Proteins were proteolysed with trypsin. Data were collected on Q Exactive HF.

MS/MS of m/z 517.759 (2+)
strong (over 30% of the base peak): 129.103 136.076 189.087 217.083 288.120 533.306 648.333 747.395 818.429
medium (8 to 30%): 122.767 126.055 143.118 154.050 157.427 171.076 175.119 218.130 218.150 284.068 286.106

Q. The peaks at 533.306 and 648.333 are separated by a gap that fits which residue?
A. The spacing of 115.027 matches aspartate (D), whose residue mass is 115.027.

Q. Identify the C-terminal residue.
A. That is arginine (R).

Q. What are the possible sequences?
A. SEAVDSTLGR
Probability correct: 0.99

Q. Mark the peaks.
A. 175.119 y1 +R; 533.306 y5; 648.333 y6 +D; 747.395 y7 +V; 217.083 b2 +SE; 288.120 b3 +A; 189.087 a2

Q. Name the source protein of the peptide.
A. Uncharacterized protein (ALT_0100, A0AAN4PAF7, Aspergillus lentulus), residues 328 to 337; it is shared, with other genes numbering 2.

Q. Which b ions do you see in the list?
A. b2 and b3.